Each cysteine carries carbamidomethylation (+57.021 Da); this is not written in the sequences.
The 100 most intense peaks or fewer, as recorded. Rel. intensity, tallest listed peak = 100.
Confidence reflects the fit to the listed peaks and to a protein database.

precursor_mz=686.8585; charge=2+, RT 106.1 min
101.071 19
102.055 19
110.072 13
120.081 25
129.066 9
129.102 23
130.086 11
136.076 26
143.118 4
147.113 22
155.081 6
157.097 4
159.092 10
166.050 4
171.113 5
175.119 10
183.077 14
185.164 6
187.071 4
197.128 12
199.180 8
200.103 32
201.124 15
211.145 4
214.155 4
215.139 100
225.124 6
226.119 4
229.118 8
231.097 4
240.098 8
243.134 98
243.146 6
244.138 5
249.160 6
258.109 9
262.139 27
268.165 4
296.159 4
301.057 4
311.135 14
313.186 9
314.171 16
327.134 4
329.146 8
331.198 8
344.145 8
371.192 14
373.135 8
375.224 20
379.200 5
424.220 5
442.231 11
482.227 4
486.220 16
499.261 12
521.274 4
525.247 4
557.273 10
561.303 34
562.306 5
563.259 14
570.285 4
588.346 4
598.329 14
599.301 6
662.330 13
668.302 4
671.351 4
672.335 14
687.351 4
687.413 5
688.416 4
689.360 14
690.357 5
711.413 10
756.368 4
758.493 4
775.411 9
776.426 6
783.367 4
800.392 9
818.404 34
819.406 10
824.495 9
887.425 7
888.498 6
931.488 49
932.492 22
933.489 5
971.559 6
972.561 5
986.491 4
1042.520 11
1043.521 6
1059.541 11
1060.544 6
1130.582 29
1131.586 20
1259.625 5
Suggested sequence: LEAQLEQWLDK 99%
PTMs: none
Matched intensity: 67%
From protein: Methionine--tRNA ligase, cytoplasmic (mars1, A0A8C4E8Q1)
Neutral mass: 1371.702 Da
Residues the ladder does not order: none
Interpreted peaks: 147.113 y1, 262.139 y2, 375.224 y3, 561.303 y4, 689.360 y5, 818.404 y6, 931.488 y7, 1059.541 y8, 1130.582 y9, 1259.625 y10, 243.134 b2, 314.171 b3, 442.231 b4, 129.102 y1-H2O, 130.086 y1-NH3, 671.351 y5-H2O, 672.335 y5-NH3, 800.392 y6-H2O, 1042.520 y8-NH3, 521.274 y8-H2O++, 225.124 b2-H2O, 296.159 b3-H2O, 424.220 b4-H2O, 215.139 a2, 200.103 internal AQ, 201.124 internal LD-CO, 229.118 internal LD, 240.098 internal EQ-H2O, 258.109 internal EQ, 311.135 internal EAQ-H2O, 313.186 internal AQL, 329.146 internal EAQ, 371.192 internal QLE, 557.273 internal LEQW, 101.071 imm(Q), 102.055 imm(E), 159.092 imm(W), 244.138 b2 isotope, 562.306 y4 isotope, 690.357 y5 isotope, 819.406 y6 isotope, 932.492 y7 isotope, 933.489 y7 2nd isotope, 1043.521 y8-NH3 isotope, 1060.544 y8 isotope, 1131.586 y9 isotope

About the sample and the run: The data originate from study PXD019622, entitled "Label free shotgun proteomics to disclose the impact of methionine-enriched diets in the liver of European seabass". The sample is from Dicentrarchus labrax. Conditions of this sample: material: liver; time: 85 days of feeding. Digestion protease: trypsin. Instrument | Q Exactive.